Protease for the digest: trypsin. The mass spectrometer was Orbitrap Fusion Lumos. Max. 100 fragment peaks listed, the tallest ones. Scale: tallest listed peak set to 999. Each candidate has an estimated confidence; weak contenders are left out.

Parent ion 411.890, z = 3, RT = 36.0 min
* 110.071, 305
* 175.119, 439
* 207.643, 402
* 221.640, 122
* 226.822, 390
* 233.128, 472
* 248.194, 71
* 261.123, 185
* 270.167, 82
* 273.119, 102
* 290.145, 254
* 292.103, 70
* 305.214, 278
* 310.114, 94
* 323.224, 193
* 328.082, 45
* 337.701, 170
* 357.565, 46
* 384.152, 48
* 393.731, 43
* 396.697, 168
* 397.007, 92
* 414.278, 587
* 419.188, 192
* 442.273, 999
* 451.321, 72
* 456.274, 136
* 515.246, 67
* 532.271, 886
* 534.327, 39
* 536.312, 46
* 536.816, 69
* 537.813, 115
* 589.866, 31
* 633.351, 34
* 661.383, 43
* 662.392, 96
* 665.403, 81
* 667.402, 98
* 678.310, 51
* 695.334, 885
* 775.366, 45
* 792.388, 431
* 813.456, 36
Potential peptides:
1. [+304.2071]-HPYLEDR (near certain, 99%)
Modified residues: a TMTpro tag on the N-terminus | Elemental formula: C49[13C]7H85N13[15N]2O16 | Calculated mass: 1232.6474 Da | Share of listed intensity explained: 72% | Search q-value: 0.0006 | Residues the ladder does not order: none
Peaks accounted for:
110.071 imm(H)
175.119 y1
221.640 b1++
233.128 internal PY-CO
261.123 internal PY
270.167 b2++
273.119 y2-NH3
290.145 y2
305.214 tag ion
396.697 y6++
414.278 a1
419.188 y3
442.273 b1
515.246 y4-NH3
532.271 y4
678.310 y5-NH3
695.334 y5
775.366 y6-NH3
792.388 y6